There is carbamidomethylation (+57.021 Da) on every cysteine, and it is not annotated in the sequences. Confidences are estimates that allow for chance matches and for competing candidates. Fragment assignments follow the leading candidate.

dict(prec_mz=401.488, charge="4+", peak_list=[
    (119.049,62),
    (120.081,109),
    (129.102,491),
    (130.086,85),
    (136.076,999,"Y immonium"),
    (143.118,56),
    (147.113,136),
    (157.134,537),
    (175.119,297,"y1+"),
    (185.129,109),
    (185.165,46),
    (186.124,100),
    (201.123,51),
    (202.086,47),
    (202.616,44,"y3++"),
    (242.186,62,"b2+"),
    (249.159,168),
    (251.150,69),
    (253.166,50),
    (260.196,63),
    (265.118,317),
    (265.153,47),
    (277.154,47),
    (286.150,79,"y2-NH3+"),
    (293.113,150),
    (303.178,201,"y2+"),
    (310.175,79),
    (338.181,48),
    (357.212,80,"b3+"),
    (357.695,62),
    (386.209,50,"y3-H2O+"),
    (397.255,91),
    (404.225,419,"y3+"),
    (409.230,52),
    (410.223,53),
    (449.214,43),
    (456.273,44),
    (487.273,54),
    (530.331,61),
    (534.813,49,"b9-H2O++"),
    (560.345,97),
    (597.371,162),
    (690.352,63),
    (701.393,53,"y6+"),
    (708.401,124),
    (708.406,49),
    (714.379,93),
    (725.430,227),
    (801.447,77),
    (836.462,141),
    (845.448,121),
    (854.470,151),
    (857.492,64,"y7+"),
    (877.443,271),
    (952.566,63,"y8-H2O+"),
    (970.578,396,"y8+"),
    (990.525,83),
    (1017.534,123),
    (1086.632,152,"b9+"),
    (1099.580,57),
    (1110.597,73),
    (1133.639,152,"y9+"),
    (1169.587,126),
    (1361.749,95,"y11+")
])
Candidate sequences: {"LKDLYIRPSITQR": "firm"}
Theoretical neutral mass: 1601.9253 Da
Matched intensity: 38%
Bonds covered: 10 of 12
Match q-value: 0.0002
From protein: FACT complex subunit (NEMVEDRAFT_v1g247576, A7SV15)
Protein positions: 673-685
Species: Nematostella vectensis
Stretches of unproven order: L1-K2, P8-S9

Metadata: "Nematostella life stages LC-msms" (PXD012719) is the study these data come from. Biological source: Nematostella vectensis. Proteins were proteolysed with trypsin. Measurements were performed with Q Exactive as the instrument. Fragments with a clear isotope pattern were recalculated as singly charged ions.